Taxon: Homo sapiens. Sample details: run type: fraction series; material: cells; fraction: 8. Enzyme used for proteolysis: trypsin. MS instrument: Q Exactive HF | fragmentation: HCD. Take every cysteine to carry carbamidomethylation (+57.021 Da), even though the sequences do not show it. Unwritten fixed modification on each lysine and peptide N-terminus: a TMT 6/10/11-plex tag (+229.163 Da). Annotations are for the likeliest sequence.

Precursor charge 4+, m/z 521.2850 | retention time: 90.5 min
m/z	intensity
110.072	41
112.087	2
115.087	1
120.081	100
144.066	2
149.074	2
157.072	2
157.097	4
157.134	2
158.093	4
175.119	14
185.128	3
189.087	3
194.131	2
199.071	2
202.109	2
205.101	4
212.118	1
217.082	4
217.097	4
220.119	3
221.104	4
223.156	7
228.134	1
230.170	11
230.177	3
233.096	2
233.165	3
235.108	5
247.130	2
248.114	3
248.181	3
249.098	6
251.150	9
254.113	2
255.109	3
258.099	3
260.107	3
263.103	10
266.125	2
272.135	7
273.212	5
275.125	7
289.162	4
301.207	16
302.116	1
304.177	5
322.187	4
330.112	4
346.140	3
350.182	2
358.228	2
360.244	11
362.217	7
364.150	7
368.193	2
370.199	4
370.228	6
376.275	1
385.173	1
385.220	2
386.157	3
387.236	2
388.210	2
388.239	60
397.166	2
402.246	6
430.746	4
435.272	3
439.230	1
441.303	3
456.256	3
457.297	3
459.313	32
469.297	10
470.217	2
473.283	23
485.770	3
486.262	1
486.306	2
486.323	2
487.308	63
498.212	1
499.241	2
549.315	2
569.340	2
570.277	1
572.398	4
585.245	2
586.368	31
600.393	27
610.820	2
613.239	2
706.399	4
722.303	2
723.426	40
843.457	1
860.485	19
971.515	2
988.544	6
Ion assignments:
120.08 → immonium F
487.31 → b3
388.24 → b2
110.07 → immonium H
723.43 → y6
459.31 → a3
586.37 → y5
600.39 → b4
473.28 → y4
860.49 → y7
301.21 → b1
175.12 → y1
230.17 → whole tag
360.24 → a2
263.10 → FD internal
469.30 → b3-H2O
251.15 → HL internal
364.15 → FDT internal
275.13 → HH internal
272.14 → y2-NH3
223.16 → HL-CO internal
362.22 → y6 2+
370.23 → b2-H2O
402.25 → y3
988.54 → y8
273.21 → a1
235.11 → FD-CO internal
217.08 → DT internal
289.16 → y2
205.10 → TM-CO internal
572.40 → a4
706.40 → y6-NH3
430.75 → y7 2+
322.19 → HLA internal
158.09 → y1-NH3
260.11 → MQ internal
456.26 → y4-NH3
189.09 → DT-CO internal
346.14 → FDT-H2O internal
185.13 → LA internal
435.27 → HLAL internal
971.52 → y8-NH3
247.13 → HH-CO internal
233.10 → TM internal
199.07 → DT-H2O internal
569.34 → y5-NH3
266.13 → QH internal
385.22 → y3-NH3
610.82 → y10 2+
112.09 → immonium R-NH3
397.17 → MQH internal
157.13 → LA-CO internal
388.21 → HHL internal
486.26 → y8-NH3 2+
228.13 → LN internal
843.46 → y7-NH3
498.21 → TMQH internal
Hits:
1) ASVLFDTMQHHLALNR	confident, 99%
Mods: only the fixed ones
Elemental formula: C89[13C]4H149N26[15N]O25S
Theoretical neutral mass: 2081.1043 Da
Precursor mass error: +3.2 ppm
Explained intensity: 86%
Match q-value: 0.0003
From protein: Microtubule-associated protein 1B (MAP1B, P46821)
Position in protein: 1834-1849
Species: Homo sapiens
Neutral mass: 2081.111 Da